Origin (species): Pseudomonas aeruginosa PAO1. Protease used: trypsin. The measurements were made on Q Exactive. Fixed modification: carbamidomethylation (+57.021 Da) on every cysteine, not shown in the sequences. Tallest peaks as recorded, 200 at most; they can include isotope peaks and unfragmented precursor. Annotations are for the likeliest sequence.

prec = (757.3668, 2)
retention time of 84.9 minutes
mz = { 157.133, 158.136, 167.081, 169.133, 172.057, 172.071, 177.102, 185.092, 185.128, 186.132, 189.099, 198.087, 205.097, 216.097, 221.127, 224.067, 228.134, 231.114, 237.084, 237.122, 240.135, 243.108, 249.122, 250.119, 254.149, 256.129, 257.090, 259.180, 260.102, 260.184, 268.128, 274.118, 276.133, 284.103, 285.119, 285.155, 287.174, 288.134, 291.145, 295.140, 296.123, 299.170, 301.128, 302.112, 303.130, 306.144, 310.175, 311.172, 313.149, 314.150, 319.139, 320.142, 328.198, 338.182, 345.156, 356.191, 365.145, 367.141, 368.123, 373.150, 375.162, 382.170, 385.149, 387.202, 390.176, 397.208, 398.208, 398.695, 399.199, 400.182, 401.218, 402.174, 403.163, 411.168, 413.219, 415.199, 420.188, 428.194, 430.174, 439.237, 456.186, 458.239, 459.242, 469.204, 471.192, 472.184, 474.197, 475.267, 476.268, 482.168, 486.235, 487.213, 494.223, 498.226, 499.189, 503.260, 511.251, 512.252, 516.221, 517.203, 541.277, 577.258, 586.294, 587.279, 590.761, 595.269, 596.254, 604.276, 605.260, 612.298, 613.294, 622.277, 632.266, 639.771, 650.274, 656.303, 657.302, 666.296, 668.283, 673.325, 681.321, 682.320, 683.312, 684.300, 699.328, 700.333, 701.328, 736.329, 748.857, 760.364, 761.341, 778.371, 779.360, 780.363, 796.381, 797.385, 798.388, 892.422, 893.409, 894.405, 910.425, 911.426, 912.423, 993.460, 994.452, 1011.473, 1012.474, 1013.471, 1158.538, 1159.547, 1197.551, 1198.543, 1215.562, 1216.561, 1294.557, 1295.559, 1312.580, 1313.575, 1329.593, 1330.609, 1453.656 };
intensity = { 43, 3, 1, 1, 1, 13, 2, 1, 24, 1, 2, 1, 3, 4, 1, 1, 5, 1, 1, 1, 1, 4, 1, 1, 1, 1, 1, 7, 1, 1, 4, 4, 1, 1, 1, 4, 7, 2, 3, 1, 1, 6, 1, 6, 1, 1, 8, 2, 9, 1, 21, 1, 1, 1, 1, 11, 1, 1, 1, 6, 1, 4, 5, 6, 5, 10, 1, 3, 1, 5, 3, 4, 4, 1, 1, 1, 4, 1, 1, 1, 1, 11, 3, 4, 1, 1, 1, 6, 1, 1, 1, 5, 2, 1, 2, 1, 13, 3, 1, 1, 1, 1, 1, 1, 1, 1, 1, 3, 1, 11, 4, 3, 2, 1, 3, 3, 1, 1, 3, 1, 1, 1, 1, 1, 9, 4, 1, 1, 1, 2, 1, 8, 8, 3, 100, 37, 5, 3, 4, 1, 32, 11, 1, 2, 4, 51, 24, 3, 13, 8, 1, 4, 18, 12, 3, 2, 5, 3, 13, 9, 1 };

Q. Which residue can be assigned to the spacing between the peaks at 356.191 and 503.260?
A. The spacing comes out at 147.069. That corresponds to phenylalanine (F), residue mass 147.068.

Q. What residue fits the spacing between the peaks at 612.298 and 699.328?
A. With a residue mass of 87.032, serine (S) matches the gap of 87.030.

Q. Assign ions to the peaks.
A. y2 310.175; y3 397.208; y4 511.251; y5 612.298; y6 699.328; y7 796.381; y7^2 398.695; y8 910.425; y9 1011.473; y10 1158.538; y11 1215.562; y12 1329.593; b2 185.128; b3 299.170; b4 356.191; b5 503.260; y4-NH3 494.223; y5-NH3 595.269; y6-H2O 681.321; y7-H2O 778.371; y7-NH3 779.360; y8-H2O 892.422; y9-H2O 993.460; y9-NH3 994.452; y11-H2O 1197.551; y11-NH3 1198.543; y12-NH3 1312.580; y12-H2O^2 656.303; b4-H2O 338.182; b5-NH3 486.235; b6-H2O 586.294; b6-NH3 587.279; a2 157.133; a4 328.198; a5 475.267; prec-NH3^2 748.857; internal PS-H2O 167.081; internal NG 172.071; internal GF-CO 177.102; internal PS 185.092; internal TN-H2O 198.087; internal GF 205.097; internal TN 216.097; internal FT-CO 221.127; internal LN 228.134; internal FT-H2O 231.114; internal FT 249.122; internal STN-H2O 285.119; internal LNG 285.155; internal GFT-H2O 288.134; internal TNP-H2O 295.140; internal STN 303.130; internal GFT 306.144; internal TNP 313.149; internal NGF 319.139; internal NSY 365.145; internal TNPS 400.182; internal NGFT 420.188; internal PSTNS 487.213; internal PSTNSY 650.274; a2 isotope 158.136; b2 isotope 186.132; internal TNP isotope 314.150; internal NGF isotope 320.142; y3 isotope 398.208; y7^2 isotope 399.199; a5 isotope 476.268; y4 isotope 512.252; y6 isotope 700.333; y7-NH3 isotope 780.363; y7 isotope 797.385; y7 2nd isotope 798.388; y8 isotope 911.426; y8 2nd isotope 912.423; y9 isotope 1012.474; y9 2nd isotope 1013.471; y10 isotope 1159.547; y11 isotope 1216.561; y12-NH3 isotope 1313.575

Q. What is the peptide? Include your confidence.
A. ALNGFTNPSTNSYK, near certain